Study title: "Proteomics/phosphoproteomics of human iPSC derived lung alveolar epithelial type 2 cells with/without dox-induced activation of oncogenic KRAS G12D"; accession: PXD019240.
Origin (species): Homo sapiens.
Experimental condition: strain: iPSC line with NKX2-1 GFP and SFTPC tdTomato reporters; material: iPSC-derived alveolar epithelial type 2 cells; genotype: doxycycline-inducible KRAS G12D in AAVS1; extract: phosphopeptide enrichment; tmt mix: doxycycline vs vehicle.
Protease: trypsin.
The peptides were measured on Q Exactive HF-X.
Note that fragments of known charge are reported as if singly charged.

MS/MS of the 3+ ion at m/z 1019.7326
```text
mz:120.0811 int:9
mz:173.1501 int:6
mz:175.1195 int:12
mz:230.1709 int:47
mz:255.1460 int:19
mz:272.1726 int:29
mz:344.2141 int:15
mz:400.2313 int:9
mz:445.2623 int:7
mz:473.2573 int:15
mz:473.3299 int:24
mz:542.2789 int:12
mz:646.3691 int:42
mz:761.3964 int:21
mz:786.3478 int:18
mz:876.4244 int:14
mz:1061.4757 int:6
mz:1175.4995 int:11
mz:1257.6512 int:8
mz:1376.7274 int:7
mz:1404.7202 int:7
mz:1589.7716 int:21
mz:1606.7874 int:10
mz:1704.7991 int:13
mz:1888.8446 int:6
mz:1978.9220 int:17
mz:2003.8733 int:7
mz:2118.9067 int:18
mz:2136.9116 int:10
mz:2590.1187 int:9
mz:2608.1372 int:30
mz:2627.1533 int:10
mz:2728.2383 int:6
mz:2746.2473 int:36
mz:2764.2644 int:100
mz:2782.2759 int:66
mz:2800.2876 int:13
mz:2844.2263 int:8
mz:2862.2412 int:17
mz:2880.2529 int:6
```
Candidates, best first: {"[TMT6plex]-NES[Phospho]EDNK[TMT6plex]FS[Phospho]DDS[Phospho]DDDFVQPR": 0.98}
Molecular formula: C112[13C]8H182N29[15N]2O56P3
Calculated mass: 3056.1769 Da
Bond coverage: 8 of 19
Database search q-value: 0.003
Residues the ladder does not order: S3-D13, F16-V17
Explained peaks:
120.0811 → Imm-F
175.1195 → y(1)
230.1709 → intact tag
255.1460 → y(2)-NH3
272.1726 → y(2)
344.2141 → b(1)
400.2313 → y(3)
445.2623 → a(2)
473.2573 → b(2)
542.2789 → b(3)-H3PO4
646.3691 → y(5)
761.3964 → y(6)
786.3478 → b(5)-H3PO4
876.4244 → y(7)
1175.4995 → y(10)-H3PO4
1257.6512 → b(7)-H3PO4
1404.7202 → b(8)-H3PO4